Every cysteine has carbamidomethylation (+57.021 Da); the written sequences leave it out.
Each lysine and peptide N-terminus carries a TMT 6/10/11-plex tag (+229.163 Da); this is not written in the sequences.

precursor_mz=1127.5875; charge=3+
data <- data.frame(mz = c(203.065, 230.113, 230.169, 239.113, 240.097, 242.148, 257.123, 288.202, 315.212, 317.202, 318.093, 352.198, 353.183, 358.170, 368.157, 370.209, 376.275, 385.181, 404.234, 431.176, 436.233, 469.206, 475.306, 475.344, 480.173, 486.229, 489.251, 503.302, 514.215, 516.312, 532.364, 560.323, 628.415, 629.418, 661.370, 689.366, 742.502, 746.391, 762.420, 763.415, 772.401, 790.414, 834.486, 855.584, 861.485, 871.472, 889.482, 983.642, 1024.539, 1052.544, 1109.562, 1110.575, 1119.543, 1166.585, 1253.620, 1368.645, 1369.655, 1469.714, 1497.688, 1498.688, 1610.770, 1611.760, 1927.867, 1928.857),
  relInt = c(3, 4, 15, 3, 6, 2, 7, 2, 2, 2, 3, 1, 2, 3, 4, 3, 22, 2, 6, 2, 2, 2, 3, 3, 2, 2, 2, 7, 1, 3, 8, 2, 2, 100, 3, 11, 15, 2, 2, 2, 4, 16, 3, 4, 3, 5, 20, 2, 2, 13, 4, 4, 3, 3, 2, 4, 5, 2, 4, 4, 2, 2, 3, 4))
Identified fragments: y1+ +K (376.28), y2+ +V (475.34), y3+ +G (532.36), y4+ +P (629.42), y4++ (315.21), y5+ +L (742.50), y6+ +L (855.58), y7+ +Q (983.64), b1+ +S (317.20), b2+ +S (404.23), b3+ +V (503.30), b4+ +G (560.32), b5+ +E (689.37), b6+ +T (790.41), b7+ +V (889.48), b8+ +Y (1052.54), b9+ +G (1109.56), b10+ +G (1166.59), b11+ +S (1253.62), b12+ +D (1368.65), b13+ +E (1497.69), b14+ +L (1610.77), b17+ +SDD (1927.87), b6-H2O+ (772.40), b7-H2O+ (871.47), a3+ (475.31), a5+ (661.37), a6+ (762.42), a7+ (861.49), internal SD (203.07), internal TQ (230.11), internal QL (242.15), internal QQ (257.12), internal SDD (318.09), internal TQQ (358.17), internal QQL (370.21), internal QQQ (385.18), internal LSDD (431.18), internal TQQQ (486.23), tag ion (230.17), b9+ isotope (1110.58), b12+ isotope (1369.66), b13+ isotope (1498.69), b14+ isotope (1611.76), b17+ isotope (1928.86)
Proposed sequence: SSVGETVYGGSDELSDDITQQQLLPGVK [confident, 99%]
Chemical formula: C140[13C]8H240N34[15N]2O53
Precursor mass error: +0.2 ppm
Intensity explained: 88%
Cleavages seen: 22 of 27
Observed mass: 3379.741 Da
Stretches of unproven order: S15-D17, I18-Q21

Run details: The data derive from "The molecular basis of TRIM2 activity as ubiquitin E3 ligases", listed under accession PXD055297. Species listed for the study: Homo sapiens and Mus musculus. Proteolysis: trypsin. The experiment used HCD for fragmentation.